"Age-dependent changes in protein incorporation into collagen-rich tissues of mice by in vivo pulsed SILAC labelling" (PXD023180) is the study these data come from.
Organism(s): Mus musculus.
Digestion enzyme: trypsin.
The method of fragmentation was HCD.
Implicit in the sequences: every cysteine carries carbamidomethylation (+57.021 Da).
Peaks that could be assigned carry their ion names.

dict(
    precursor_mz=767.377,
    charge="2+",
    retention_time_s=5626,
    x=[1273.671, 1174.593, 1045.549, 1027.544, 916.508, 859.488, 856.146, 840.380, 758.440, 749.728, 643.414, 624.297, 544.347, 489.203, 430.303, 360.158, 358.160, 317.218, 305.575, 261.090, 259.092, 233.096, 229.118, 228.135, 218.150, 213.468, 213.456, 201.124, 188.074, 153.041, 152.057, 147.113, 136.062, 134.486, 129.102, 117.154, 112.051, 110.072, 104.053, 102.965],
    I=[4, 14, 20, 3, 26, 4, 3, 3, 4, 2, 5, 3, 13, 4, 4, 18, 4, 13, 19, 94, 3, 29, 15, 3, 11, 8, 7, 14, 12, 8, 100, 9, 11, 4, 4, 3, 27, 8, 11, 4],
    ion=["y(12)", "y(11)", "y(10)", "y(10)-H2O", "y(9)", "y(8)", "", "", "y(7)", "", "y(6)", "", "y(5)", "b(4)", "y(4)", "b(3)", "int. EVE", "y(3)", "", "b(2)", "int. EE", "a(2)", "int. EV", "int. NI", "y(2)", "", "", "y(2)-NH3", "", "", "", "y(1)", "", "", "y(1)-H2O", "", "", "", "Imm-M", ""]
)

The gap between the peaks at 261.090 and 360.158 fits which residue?
With a residue mass of 99.068, valine (V) matches the gap of 99.068.

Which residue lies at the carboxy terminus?
Lysine [K].

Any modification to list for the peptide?
Negative.

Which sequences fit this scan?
{"MEVEEGTDVNIVAK": "99%"}

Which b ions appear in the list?
b2, b3 and b4.

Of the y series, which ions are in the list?
y1, y2, y3, y4, y5, y6, y7, y8, y9, y10, y11 and y12.

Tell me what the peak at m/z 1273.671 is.
Peak m/z 1273.671 -> y(12): the last 12 residues (VEEGTDVNIVAK), charge 1+.

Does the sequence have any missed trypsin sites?
None.